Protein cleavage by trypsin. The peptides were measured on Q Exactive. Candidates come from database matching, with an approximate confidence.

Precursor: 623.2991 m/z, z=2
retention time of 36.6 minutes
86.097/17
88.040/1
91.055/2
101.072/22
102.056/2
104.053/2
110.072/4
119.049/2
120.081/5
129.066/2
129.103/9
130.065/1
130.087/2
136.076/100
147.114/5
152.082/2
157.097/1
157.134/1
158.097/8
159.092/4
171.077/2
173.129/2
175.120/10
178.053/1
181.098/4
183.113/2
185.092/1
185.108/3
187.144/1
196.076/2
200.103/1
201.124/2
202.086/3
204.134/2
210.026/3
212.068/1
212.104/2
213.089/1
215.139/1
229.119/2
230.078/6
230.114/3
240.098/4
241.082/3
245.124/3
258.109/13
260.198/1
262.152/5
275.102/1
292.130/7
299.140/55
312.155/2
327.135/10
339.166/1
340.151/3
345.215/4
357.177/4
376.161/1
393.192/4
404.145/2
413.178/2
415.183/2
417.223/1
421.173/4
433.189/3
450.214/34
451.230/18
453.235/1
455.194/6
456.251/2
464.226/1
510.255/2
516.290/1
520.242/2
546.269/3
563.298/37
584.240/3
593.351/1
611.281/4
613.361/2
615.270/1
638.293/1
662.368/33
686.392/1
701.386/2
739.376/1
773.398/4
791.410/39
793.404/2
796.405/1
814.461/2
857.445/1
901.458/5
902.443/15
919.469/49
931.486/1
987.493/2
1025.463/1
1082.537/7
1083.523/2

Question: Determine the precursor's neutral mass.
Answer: 1244.584 Da [(m/z − 1.00728) × 2].

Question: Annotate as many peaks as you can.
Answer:
ion	m/z
y1 +R	175.120
y2 +S	262.152
y3 +M	393.192
y4 +G	450.214
y5 +L	563.298
y6 +V	662.368
y7 +E	791.410
y8 +Q	919.469
y9 +Y	1082.537
b2 +YY	327.135
b3 +Q	455.194
b4 +E	584.240
y2-17	245.124
y4-17	433.189
y5-17	546.269
y7-18	773.398
y8-18	901.458
y8-17	902.443
y8-18(2+)	451.230
a2	299.140
int EV-28	201.124
int EV	229.119
int QE-28	230.114
int QE-18	240.098
int QE	258.109
int YQ	292.130
int QEV-18	339.166
int QEV	357.177
int YQE	421.173
int YQEV	520.242
immonium L/I	86.097
immonium Q	101.072
immonium E	102.056
immonium M	104.053
immonium Y	136.076

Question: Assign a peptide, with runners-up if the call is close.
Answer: YYQEVLGMSR
Confidence in the match: near certain, 99%

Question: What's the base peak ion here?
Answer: mz=136.076; ion=immonium Y; description=the immonium ion of tyrosine

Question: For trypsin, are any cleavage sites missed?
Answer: No site was missed.

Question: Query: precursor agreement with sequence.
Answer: m/z (calc) = 623.3003; error = -1.9 ppm.